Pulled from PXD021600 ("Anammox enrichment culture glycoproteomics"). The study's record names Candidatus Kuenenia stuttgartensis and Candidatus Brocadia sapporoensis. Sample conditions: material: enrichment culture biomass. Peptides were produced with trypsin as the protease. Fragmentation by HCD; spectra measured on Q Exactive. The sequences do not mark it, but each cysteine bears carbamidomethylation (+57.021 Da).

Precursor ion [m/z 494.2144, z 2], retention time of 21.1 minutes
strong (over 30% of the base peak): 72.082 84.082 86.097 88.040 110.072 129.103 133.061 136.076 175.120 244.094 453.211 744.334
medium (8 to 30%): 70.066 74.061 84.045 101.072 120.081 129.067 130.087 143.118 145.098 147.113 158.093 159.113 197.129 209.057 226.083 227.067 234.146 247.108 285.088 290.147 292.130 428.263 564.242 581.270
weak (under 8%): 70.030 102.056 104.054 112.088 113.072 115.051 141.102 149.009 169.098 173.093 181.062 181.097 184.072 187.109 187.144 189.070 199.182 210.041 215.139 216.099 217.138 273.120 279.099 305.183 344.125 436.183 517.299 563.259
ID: DQYQYDR
Certainty: 99%
PTMs: none | Calculated monoisotopic mass: 986.4094 Da | Error: +4.9 ppm | Matched intensity: 40% | Bonds covered: 5 of 6 | Organism: Kuenenia stuttgartiensis | Stretches of unproven order: D1-Q2
Fragment annotation: 175.120 y1, 290.147 y2, 453.211 y3, 581.270 y4, 744.334 y5, 244.094 b2, 158.093 y1-NH3, 273.120 y2-NH3, 436.183 y3-NH3, 563.259 y4-H2O, 564.242 y4-NH3, 226.083 b2-H2O, 227.067 b2-NH3, 88.040 a1, 216.099 a2, 84.045 immonium Q-NH3, 101.072 immonium Q, 112.088 immonium R-NH3, 136.076 immonium Y